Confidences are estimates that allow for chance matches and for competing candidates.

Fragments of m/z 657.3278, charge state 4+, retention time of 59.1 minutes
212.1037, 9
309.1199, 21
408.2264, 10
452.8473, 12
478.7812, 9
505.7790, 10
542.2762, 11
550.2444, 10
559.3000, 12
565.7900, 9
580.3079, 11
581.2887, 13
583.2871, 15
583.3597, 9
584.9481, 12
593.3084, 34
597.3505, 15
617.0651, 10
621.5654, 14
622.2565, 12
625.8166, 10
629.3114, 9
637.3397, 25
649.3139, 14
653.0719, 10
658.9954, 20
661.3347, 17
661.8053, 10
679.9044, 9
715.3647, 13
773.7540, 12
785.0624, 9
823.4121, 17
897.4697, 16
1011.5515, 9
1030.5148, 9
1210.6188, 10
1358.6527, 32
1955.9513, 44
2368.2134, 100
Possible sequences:
1. SGNPNLKPETSYQAEIGNEFFRK (0.90)
PTMs: none
Molecular formula: C116H176N32O38
Monoisotopic mass: 2625.2823 Da
Precursor error: -0.1 ppm
Share of listed intensity explained: 32%
Precursor neutral mass: 2625.282 Da
Assigned peaks: y4 = 597.35; y7 = 897.47; y8^2 = 505.78; y10 = 1210.62; y20 = 2368.21; b6 = 583.29; y6-NH3 = 823.41; y11-NH3^2 = 661.33; p-NH3^4 = 653.07

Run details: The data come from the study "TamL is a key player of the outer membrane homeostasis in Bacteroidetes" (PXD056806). The sample analysed here came from Flavobacterium johnsoniae. The protease used was trypsin. The mass spectrometer was timsTOF Pro.